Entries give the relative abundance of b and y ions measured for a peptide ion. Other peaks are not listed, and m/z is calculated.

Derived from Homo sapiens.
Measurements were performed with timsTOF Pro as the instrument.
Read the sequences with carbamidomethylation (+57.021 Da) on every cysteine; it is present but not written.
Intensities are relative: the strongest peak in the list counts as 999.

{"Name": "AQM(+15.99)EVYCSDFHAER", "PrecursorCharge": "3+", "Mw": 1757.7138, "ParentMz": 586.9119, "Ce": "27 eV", "m_z": [347.138, 375.199, 476.181, 511.211, 512.258, 592.743, 642.277, 659.326, 706.799, 774.353, 780.316, 844.346, 861.385, 1021.416], "i": [392, 581, 588, 170, 522, 522, 372, 777, 509, 202, 999, 908, 555, 385], "label": ["b3+", "y3+", "b4+", "y8++", "y4+", "y9++", "y10++", "y5+", "y11++", "y6+", "y12++", "y13++", "y7+", "y8+"]}

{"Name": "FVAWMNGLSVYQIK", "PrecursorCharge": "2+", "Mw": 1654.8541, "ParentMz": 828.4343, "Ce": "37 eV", "m_z": [318.181, 388.255, 504.261, 551.319, 635.301, 737.419, 850.503, 907.525, 919.449, 1021.568, 1152.608, 1268.613], "i": [884, 976, 845, 330, 384, 553, 400, 338, 661, 400, 461, 999], "label": ["b3+", "y3+", "b4+", "y4+", "b5+", "y6+", "y7+", "y8+", "b8+", "y9+", "y10+", "b11+"]}

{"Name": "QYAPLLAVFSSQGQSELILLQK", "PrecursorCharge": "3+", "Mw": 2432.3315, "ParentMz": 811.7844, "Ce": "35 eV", "m_z": [275.171, 292.129, 363.166, 388.255, 460.219, 501.340, 536.324, 573.303, 614.424, 628.864, 672.380, 686.387, 715.896, 727.508, 757.424, 789.430, 838.965, 856.493, 856.550, 943.582, 1003.561, 1036.094, 1071.641, 1090.593, 1128.662, 1256.721, 1343.753, 1362.705, 1430.785], "i": [482, 534, 291, 617, 308, 643, 395, 326, 534, 330, 517, 395, 613, 191, 999, 482, 539, 569, 248, 591, 269, 573, 321, 465, 156, 226, 339, 230, 343], "label": ["y2+", "b2+", "b3+", "y3+", "b4+", "y4+", "y9++", "b5+", "y5+", "y11++", "y12++", "b6+", "y13++", "y6+", "b7+", "y14++", "y15++", "b8+", "y7+", "y8+", "b9+", "y19++", "y9+", "b10+", "y10+", "y11+", "y12+", "b13+", "y13+"]}

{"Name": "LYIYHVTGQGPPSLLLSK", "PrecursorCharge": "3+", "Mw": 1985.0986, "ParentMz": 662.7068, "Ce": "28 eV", "m_z": [234.145, 277.155, 347.229, 390.239, 395.218, 427.771, 456.282, 460.313, 474.253, 520.311, 538.282, 566.793, 573.397, 599.346, 615.319, 660.429, 690.361, 707.362, 717.409, 757.482, 789.429, 798.941, 820.446, 854.535, 855.483, 890.477, 911.556, 937.015, 947.499, 1039.615, 1075.557, 1132.579, 1197.684], "i": [819, 497, 354, 465, 304, 999, 672, 262, 391, 364, 649, 336, 239, 553, 354, 235, 437, 548, 691, 769, 262, 561, 470, 249, 599, 97, 295, 553, 516, 184, 203, 331, 290], "label": ["y2+", "b2+", "y3+", "b3+", "b6++", "y8++", "y9++", "y4+", "b8++", "y10++", "b9++", "b10++", "y5+", "y12++", "b11++", "y6+", "b5+", "b13++", "y14++", "y7+", "b6+", "y15++", "b15++", "y8+", "y16++", "b7+", "y9+", "y17++", "b8+", "y10+", "b9+", "b10+", "y12+"]}

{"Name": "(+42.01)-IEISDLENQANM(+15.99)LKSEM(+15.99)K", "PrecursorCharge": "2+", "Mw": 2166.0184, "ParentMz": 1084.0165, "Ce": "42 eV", "m_z": [485.261, 510.223, 1012.480, 1083.517, 1084.516, 1211.576], "i": [602, 638, 716, 999, 673, 581], "label": ["b4+", "y4+", "y8+", "y9+", "b9+", "y10+"]}

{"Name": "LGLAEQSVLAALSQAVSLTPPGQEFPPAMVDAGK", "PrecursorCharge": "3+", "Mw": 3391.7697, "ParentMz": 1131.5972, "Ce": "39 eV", "m_z": [390.198, 489.267, 620.307, 770.877, 798.436, 821.401, 885.450, 921.459, 982.557, 1032.518, 1540.746], "i": [937, 765, 999, 475, 338, 434, 538, 386, 420, 441, 214], "label": ["y4+", "y5+", "y6+", "y15++", "b8+", "y16++", "y9+", "y18++", "b10+", "y10+", "y15+"]}

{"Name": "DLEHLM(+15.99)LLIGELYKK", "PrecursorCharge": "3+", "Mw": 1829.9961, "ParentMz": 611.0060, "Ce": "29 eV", "m_z": [229.118, 551.355, 612.357, 680.398, 737.419, 737.429, 755.339, 801.950, 850.503, 868.423, 981.507, 1094.591], "i": [999, 505, 466, 404, 488, 618, 314, 471, 404, 432, 326, 623], "label": ["b2+", "y4+", "y10++", "y5+", "y6+", "y12++", "b6+", "y13++", "y7+", "b7+", "b8+", "b9+"]}

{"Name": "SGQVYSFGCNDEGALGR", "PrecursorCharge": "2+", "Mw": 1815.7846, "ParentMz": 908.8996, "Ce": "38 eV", "m_z": [232.140, 273.119, 345.224, 372.188, 416.262, 473.283, 535.251, 602.326, 622.283, 717.353, 769.352, 826.373, 831.396, 986.404, 991.426, 1048.448, 1100.447, 1195.516, 1215.474, 1282.548, 1344.516, 1401.538, 1445.611, 1544.680, 1585.659, 1642.680], "i": [289, 143, 365, 221, 428, 259, 999, 322, 387, 113, 368, 201, 221, 105, 266, 387, 88, 174, 80, 229, 80, 46, 60, 164, 129, 71], "label": ["y2+", "b3+", "y3+", "b4+", "y4+", "y5+", "b5+", "y6+", "b6+", "y7+", "b7+", "b8+", "y8+", "b9+", "y9+", "y10+", "b10+", "y11+", "b11+", "y12+", "b12+", "b13+", "y13+", "y14+", "b15+", "b16+"]}